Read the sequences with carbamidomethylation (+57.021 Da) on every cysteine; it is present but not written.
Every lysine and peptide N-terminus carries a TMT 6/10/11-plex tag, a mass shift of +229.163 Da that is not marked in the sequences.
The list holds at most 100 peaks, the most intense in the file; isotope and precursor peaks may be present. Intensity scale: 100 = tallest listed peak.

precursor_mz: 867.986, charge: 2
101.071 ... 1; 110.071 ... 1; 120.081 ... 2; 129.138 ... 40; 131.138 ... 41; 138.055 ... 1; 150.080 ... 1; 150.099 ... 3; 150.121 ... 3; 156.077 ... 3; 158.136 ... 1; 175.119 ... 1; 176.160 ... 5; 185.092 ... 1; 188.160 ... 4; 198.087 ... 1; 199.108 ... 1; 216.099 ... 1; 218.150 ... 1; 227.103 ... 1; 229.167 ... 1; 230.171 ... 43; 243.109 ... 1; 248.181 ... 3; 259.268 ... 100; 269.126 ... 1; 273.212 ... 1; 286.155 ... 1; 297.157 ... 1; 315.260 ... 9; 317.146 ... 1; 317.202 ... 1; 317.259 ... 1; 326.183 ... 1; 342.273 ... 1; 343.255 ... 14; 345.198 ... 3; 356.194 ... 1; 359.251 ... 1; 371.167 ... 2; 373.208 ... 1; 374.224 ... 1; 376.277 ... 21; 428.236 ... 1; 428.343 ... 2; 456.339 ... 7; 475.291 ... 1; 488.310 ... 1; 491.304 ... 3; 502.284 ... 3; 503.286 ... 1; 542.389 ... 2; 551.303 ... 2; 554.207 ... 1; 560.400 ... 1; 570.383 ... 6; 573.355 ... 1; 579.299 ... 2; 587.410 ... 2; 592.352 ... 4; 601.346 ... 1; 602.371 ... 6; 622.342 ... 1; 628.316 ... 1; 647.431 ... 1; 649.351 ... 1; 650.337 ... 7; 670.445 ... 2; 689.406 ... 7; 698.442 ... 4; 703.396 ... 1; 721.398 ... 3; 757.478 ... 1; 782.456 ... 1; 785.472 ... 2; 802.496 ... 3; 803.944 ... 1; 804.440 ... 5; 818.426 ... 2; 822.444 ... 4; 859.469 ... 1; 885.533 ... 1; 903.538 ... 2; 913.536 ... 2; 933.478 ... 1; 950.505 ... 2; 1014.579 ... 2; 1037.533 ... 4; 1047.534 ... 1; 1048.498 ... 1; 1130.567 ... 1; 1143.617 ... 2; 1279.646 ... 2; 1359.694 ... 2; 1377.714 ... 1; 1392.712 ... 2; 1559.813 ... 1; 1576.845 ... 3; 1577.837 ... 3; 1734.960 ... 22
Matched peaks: 376.28 = y1 +K, 491.30 = y2 +D, 592.35 = y3 +T, 721.40 = y4 +E, 822.44 = y5 +T, 950.51 = y6 +Q, 1037.53 = y7 +S, 1279.65 = y9 +NQ, 1392.71 = y10 +L, 343.26 = b1 +L, 456.34 = b2 +L, 570.38 = b3 +N, 698.44 = b4 +Q, 785.47 = b5 +S, 913.54 = b6 +Q, 1014.58 = b7 +T, 1143.62 = b8 +E, 1359.69 = b10 +TD, 359.25 = y1-NH3, 804.44 = y5-H2O, 933.48 = y6-NH3, 315.26 = a1, 428.34 = a2, 542.39 = a3, 670.45 = a4, 757.48 = a5, 885.53 = a6, 859.47 = precursor-NH3²⁺, 1734.96 = precursor, 317.15 = int SQT, 356.19 = int LNQ, 101.07 = imm. Q, 230.17 = cleaved tag, 129.14 = reporter ion, 131.14 = reporter ion
Plausible peptides: {"LLNQSQTETDK": 0.99}
Share of listed intensity explained: 55% | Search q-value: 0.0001 | Measured neutral mass: 1733.957 Da | Order taken from the database: none

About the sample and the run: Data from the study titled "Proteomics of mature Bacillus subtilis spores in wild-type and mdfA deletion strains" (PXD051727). Organism(s): Bacillus subtilis PY79. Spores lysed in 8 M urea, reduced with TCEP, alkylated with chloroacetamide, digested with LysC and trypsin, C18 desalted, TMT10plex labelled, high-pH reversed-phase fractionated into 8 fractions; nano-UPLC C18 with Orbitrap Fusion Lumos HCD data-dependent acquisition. Recorded for this sample: strain: PY79; material: mature spores; extract: high pH reversed-phase peptide fraction; fraction: 3. The digestion used trypsin.